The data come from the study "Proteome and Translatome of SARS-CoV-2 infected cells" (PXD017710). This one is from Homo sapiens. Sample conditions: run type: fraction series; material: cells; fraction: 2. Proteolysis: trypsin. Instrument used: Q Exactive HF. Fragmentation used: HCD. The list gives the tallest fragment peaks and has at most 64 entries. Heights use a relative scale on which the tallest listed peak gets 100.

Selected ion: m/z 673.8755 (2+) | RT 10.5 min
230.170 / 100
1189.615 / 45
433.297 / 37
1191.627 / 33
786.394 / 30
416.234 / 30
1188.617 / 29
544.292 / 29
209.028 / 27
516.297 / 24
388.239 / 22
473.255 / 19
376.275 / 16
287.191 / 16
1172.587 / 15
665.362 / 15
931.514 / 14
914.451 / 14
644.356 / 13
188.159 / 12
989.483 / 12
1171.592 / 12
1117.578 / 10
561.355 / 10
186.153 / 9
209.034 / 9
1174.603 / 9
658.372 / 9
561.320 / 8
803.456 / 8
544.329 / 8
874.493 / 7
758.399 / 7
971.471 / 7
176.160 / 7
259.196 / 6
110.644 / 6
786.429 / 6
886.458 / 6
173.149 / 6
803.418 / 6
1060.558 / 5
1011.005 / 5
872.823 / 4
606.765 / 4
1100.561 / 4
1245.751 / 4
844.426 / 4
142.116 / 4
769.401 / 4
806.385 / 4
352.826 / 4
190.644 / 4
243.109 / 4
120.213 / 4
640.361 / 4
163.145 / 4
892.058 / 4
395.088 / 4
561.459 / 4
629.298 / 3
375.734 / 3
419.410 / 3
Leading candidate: (+229.16)-GEGAQNQGK(+229.16)
ID confidence: 99%
PTMs: a TMT 6/10/11-plex tag on the N-terminus and a TMT 6/10/11-plex tag on K9 | Precursor error: +0.6 ppm | Bonds covered: 7 of 8 | Protein: Ribosome-binding protein 1 (RRBP1, Q9P2E9) | Taxon: Homo sapiens | Neutral mass: 1345.736 Da
Explained peaks: 230.170 = intact tag; 433.297 = y2; 786.394 = b6; 416.234 = b2; 544.292 = b4; 516.297 = a4; 388.239 = a2; 473.255 = b3; 376.275 = y1; 287.191 = b1; 665.362 = prec-NH3++; 931.514 = y7; 914.451 = b7; 561.355 = y3; 658.372 = y4-NH3; 803.456 = y5; 544.329 = y3-NH3; 874.493 = y6; 758.399 = a6; 971.471 = b8; 259.196 = a1; 786.429 = y5-NH3; 886.458 = a7; 1060.558 = y8